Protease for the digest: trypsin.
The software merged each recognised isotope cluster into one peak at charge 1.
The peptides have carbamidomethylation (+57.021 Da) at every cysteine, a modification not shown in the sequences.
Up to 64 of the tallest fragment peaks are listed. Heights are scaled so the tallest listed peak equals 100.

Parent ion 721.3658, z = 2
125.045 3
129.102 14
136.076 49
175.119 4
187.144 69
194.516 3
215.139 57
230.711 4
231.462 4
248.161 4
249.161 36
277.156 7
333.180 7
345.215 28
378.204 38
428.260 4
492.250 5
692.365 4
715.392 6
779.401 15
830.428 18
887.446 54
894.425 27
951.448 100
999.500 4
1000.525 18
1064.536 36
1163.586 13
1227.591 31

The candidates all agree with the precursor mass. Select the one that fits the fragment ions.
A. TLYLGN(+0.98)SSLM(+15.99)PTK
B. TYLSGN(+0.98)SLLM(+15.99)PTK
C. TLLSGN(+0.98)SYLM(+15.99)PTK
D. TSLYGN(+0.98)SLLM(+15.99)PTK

Answer: A (TLYLGN(+0.98)SSLM(+15.99)PTK).

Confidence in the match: very high
Annotation: y1-H2O = 129.102; Y immonium = 136.076; a2 = 187.144; b2 = 215.139; y2 = 248.161; int LY-CO = 249.161; int LY = 277.156; y3 = 345.215; b3 = 378.204; y4 = 492.250; y6 = 692.365; y7 = 779.401; y8-CH4SO = 830.428; y9-CH4SO = 887.446; y8 = 894.425; y9 = 951.448; y10 = 1064.536; y11 = 1227.591